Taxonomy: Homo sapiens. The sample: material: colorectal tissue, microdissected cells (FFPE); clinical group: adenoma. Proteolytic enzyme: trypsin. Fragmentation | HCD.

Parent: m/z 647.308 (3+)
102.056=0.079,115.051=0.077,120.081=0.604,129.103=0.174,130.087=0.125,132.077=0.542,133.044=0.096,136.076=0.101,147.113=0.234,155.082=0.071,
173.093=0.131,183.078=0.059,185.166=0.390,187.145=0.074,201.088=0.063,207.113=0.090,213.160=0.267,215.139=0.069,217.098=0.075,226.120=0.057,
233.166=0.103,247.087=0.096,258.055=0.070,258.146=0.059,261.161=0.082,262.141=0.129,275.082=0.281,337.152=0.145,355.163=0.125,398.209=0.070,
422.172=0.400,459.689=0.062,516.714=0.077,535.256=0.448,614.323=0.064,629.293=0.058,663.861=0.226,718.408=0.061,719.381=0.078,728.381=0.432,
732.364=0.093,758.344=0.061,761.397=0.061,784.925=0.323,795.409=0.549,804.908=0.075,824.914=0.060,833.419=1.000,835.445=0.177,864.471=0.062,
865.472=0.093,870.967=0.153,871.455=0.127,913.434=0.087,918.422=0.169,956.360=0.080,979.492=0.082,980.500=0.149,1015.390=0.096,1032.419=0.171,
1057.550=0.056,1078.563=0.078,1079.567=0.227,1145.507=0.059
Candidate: NC[Carbamidomethyl]GSVRGGDEIFLLC[Carbamidomethyl]DK
Est. probability: 0.99
Calculated monoisotopic mass: 1938.8928 Da
Explained intensity: 50%
Protein's organism: Homo sapiens
Annotated peaks:
102.056 imm E
115.051 GG internal
120.081 imm F
129.103 y1-H2O
130.087 y1-NH3
133.044 imm C(cam)
147.113 y1
233.166 IF-CO internal
247.087 a2
258.055 b2-NH3
261.161 IF internal
262.141 y2
275.082 b2
398.209 y6++
422.172 y3
516.714 b10++
535.256 y4
761.397 y13++
795.409 y6
804.908 y14++
824.914 y15-NH3++
833.419 y15++
913.434 y16++
1015.390 b10-NH3
1032.419 b10
1145.507 b11